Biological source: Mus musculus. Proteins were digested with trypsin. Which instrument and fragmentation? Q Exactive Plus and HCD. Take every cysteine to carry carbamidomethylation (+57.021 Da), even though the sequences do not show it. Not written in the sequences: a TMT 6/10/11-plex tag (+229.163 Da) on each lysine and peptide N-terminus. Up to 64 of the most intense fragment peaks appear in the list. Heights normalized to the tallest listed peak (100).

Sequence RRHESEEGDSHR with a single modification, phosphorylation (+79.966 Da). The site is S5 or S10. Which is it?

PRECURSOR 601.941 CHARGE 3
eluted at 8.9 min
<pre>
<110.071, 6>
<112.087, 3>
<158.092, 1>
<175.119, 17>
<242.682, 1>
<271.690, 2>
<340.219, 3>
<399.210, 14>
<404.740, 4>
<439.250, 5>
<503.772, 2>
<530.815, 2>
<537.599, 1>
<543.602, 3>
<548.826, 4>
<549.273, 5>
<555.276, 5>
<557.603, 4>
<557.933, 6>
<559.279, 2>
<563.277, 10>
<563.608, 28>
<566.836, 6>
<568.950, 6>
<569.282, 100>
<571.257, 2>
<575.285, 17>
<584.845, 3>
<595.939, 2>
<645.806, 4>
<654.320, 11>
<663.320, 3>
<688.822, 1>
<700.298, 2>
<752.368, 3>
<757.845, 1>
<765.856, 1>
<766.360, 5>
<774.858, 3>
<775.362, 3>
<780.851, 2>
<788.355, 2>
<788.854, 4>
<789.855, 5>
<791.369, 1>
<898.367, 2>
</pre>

Checked against y3 at 399.210, y5 at 571.257 and y6 at 700.298: S5 fits, no fit for S10. Assigned site S5: RRHES[+79.9663]EEGDSHR.

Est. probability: 99%
Assigned peaks:
110.071 → imm. H
112.087 → imm. R-NH3
158.092 → y1-NH3
175.119 → y1
271.690 → b2^2
340.219 → b3^2
399.210 → y3
404.740 → b4^2
439.250 → b5-H3PO4^2
503.772 → b6-H3PO4^2
569.282 → p-H3PO4^3
571.257 → y5
595.939 → p-H2O^3
654.320 → b9-H3PO4^2
700.298 → y6
766.360 → b11-H3PO4^2
898.367 → y8-H3PO4